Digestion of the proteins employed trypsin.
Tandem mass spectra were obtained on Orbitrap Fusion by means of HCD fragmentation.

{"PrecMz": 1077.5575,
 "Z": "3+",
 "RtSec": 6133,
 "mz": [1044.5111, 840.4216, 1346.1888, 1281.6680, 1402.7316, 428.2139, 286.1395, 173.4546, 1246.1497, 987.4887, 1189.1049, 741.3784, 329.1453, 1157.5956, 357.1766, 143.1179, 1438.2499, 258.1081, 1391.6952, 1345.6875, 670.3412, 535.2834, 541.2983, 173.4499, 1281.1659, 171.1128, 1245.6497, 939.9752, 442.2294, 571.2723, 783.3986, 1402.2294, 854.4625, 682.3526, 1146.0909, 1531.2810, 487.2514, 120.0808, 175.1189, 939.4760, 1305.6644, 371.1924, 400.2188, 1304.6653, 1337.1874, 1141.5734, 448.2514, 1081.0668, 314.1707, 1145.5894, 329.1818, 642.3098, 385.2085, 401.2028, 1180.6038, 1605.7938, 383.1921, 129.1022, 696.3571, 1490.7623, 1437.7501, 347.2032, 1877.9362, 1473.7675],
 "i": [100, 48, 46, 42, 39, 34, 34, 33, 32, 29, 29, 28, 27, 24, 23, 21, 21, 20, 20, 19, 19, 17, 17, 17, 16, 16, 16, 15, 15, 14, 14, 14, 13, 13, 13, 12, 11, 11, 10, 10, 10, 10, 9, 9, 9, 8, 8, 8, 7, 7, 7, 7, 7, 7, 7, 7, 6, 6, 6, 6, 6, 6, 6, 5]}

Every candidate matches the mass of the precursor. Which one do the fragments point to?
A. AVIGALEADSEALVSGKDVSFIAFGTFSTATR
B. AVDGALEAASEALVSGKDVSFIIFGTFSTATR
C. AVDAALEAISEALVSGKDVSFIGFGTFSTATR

C, peptide AVDAALEAISEALVSGKDVSFIGFGTFSTATR. In terms of matched b and y ions, the counts are 9 for A, 10 for B and 34 for C.

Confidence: near certain, 99%
Peak assignments:
  120.08 immonium F
  143.12 a2+
  171.11 b2+
  175.12 y1+
  258.11 int DAA
  286.14 b3+
  314.17 int ALE
  329.18 a4+
  347.20 y3+
  357.18 b4+
  371.19 int DAAL
  385.21 int AALE
  400.22 a5+
  401.20 int EAIS
  428.21 b5+
  448.25 y4+
  535.28 y5+
  541.30 b6+
  670.34 b7+
  682.35 y6+
  696.36 y13++
  741.38 b8+
  783.40 y7+
  840.42 y8+
  854.46 b9+
  939.48 y18++
  939.98 y18++ 13C
  987.49 y9+
  1044.51 y10+
  1081.07 y21++
  1141.57 b12+
  1145.59 y22++
  1146.09 y22++ 13C
  1157.60 y11+
  1189.10 y23++
  1245.65 y24++
  1246.15 y24++ 13C
  1281.17 y25++
  1281.67 y25++ 13C
  1304.67 y12+
  1305.66 y12+ 13C
  1345.69 y26++
  1346.19 y26++ 13C
  1391.70 y13+
  1402.23 y27++
  1402.73 y27++ 13C
  1437.75 y28++
  1490.76 y14+
  1605.79 y15+
  1877.94 y18+